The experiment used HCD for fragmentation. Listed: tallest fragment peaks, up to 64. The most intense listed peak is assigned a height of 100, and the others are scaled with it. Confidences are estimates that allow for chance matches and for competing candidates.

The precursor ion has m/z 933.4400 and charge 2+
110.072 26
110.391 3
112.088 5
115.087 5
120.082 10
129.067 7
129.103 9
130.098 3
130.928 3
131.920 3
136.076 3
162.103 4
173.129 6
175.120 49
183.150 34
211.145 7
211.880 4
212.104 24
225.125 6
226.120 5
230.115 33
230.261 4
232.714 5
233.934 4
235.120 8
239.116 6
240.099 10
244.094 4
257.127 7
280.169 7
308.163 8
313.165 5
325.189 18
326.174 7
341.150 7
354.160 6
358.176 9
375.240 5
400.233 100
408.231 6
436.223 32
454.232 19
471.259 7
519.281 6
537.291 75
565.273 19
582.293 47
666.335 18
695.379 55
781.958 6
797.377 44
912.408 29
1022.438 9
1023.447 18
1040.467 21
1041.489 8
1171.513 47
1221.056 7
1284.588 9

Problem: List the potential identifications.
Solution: [Gln->pyro-Glu]-QLTQQLMQDMEHPQR (firm)

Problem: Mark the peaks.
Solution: y1 (175.12) | y3 (400.23) | y4 (537.29) | y5 (666.34) | y6 (797.38) | y7 (912.41) | y8 (1040.47) | y9 (1171.51) | y10 (1284.59) | b2 (225.13) | b3 (326.17) | b4 (454.23) | b5 (582.29) | b6 (695.38) | y4-18 (519.28) | y8-17 (1023.45) | b3-18 (308.16) | b4-18 (436.22) | b5-17 (565.27) | int. TQ-18 (212.10) | int. PQ (226.12) | int. TQ (230.12) | int. HP (235.12) | int. QD (244.09) | int. QQ (257.13) | int. TQQ (358.18) | int. LTQQ (471.26) | imm(H) (110.07) | imm(R-17) (112.09)